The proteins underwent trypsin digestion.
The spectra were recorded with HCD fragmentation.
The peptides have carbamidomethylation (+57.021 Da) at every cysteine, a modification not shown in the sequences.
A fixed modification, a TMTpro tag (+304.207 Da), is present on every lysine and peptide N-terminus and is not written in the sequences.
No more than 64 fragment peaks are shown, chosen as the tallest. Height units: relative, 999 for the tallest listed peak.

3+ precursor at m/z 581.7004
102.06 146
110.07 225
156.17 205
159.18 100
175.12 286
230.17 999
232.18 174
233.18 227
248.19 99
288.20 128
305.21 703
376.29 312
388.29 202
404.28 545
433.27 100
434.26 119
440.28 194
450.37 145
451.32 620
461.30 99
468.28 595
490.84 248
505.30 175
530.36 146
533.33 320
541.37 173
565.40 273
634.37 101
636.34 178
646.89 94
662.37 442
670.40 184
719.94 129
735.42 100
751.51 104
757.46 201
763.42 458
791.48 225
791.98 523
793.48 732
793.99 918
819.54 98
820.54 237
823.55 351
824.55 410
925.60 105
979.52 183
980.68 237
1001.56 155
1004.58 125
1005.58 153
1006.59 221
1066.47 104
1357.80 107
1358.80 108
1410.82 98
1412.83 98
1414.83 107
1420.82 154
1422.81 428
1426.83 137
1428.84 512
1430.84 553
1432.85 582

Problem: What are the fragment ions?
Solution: 102.06 (Imm-E) | 305.21 (whole tag) | 376.29 (a1) | 404.28 (b1) | 451.32 (y1) | 490.84 (y3²⁺) | 533.33 (b2) | 541.37 (y4²⁺) | 634.37 (a3) | 646.89 (b6²⁺) | 662.37 (b3) | 735.42 (a4) | 763.42 (b4) | 980.68 (y3)

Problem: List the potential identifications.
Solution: VEETPKK (very high)

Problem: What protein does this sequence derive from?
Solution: Cyclin-K (CCNK, O75909, Homo sapiens), residues 106 to 112.